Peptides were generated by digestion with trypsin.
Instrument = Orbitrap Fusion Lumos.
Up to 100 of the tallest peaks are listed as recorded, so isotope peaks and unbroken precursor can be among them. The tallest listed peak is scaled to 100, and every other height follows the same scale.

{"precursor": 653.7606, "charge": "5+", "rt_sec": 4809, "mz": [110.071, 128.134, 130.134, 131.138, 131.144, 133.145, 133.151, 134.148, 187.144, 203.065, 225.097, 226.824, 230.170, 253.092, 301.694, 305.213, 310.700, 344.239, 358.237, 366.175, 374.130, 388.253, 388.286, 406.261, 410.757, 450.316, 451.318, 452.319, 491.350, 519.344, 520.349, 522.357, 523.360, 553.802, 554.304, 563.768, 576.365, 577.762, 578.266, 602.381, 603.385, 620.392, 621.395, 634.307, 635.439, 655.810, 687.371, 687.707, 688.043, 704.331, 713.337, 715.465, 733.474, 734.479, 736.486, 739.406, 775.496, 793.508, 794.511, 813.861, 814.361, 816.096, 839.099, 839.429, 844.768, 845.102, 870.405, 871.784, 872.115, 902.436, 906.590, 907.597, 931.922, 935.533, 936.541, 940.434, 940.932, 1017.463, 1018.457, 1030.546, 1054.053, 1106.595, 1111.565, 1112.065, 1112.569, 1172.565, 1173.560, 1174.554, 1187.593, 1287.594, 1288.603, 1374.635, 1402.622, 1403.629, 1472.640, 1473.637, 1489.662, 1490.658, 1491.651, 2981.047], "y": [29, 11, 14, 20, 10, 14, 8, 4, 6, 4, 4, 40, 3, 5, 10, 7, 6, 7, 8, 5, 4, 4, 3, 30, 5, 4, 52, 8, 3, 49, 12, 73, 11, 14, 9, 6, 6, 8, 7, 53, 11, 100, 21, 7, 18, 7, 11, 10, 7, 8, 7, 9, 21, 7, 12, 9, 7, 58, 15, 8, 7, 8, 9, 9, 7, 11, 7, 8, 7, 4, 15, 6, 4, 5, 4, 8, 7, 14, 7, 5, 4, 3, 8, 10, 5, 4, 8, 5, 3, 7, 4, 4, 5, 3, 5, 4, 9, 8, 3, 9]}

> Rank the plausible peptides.
#1 (tmtpro)-TLTISDNGVGMTRDEVIDHLGTIAK(tmtpro), probability 99%

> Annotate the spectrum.
620.392 b3, 522.357 y2, 793.508 y5, 602.381 b3-H2O, 451.318 y1, 519.344 b2, 406.261 b1, 110.071 Imm-H, 621.395 b3 M+1, 733.474 b4, 131.138 reporter ion, 635.439 y3, 906.590 y6, 794.511 y5 M+1, 133.145 reporter ion, 130.134 reporter ion, 736.486 y4, 520.349 b2 M+1, 523.360 y2 M+1, 128.134 reporter ion, 603.385 b3-H2O M+1, 845.102 y21^3 M+1, 687.371 y16^3, 687.707 y16^3 M+1, 1112.065 b18^2 M+1, 131.144 reporter ion, 739.406 y18^3, 715.465 b4-H2O, 133.151 reporter ion, 1111.565 b18^2, 452.319 y1 M+1, 305.213 cleaved tag, 775.496 y5-H2O, 844.768 y21^3, 734.479 b4 M+1, 688.043 y16^3 M+2, 907.597 y6 M+1, 935.533 b6, 253.092 internal-DH, 366.175 internal-IDH, 1112.569 b18^2 M+2, 374.130 internal-SDNG, 134.148 reporter ion, 1054.053 b17^2, 225.097 internal-DH-CO, 936.541 b6 M+1, 388.253 y5-H2O^2, 203.065 internal-SD, 1106.595 b8, 491.350 a2

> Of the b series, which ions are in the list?
b1, b2, b3, b4, b6, b8, b17 and b18.

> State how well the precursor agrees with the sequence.
From the calculated m/z, 653.7609, an error of -0.4 ppm follows.